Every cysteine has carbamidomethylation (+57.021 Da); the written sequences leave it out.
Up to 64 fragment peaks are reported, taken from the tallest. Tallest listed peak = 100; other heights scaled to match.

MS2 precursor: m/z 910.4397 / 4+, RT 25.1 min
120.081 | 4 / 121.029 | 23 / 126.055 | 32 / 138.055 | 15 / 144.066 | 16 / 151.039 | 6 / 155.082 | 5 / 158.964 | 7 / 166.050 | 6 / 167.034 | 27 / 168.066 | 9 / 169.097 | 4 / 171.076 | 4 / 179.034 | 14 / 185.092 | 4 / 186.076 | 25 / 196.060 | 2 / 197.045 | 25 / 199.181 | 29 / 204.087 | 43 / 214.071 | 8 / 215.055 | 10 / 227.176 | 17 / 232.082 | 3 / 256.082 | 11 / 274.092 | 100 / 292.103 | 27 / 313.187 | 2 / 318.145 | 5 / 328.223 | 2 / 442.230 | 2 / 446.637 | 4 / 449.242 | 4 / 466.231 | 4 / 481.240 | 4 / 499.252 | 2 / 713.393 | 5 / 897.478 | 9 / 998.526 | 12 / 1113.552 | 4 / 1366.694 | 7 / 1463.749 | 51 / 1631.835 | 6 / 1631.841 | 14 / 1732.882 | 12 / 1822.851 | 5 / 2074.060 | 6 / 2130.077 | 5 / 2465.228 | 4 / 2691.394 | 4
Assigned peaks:
m/z 713.39: y6+
m/z 897.48: y8+ +PS
m/z 449.24: y8++
m/z 998.53: y9+ +T
m/z 1113.55: y10+ +D
m/z 1366.69: y13+ +PGV
m/z 1463.75: y14+ +P
m/z 1631.84: y16+ +PA
m/z 1732.88: y17+ +T
m/z 2130.08: y22+
m/z 2465.23: y25+ +TSF
m/z 227.18: b2+ +II
m/z 328.22: b3+ +T
m/z 199.18: a2+
m/z 138.06: ox HexNAc fragment
m/z 144.07: ox HexNAc fragment
m/z 168.07: ox HexNAc-2H2O
m/z 186.08: ox HexNAc-H2O
m/z 204.09: ox HexNAc
m/z 274.09: ox NeuAc-H2O
m/z 292.10: ox NeuAc
m/z 2691.39: Y0+
m/z 155.08: internal GP
m/z 169.10: internal PA
m/z 185.09: internal PS
m/z 442.23: internal PSGVT
m/z 466.23: internal PPGVD
m/z 120.08: imm. F
What it could be:
* IITSFGPSGVTPAPPGVDTPSPSRPEK and O-linked sugar of composition HexNAc1Hex1NeuAc2 (+947.323 Da), position not fixed by the fragments - 90%
Precursor neutral mass: 3637.730 Da

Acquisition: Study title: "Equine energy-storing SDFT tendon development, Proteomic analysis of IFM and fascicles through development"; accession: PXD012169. Taxonomy: Equus caballus. Sample conditions: material: superficial digital flexor tendon interfascicular matrix; time: 1-2 years. Peptides were produced with trypsin as the protease. Which instrument? Q Exactive.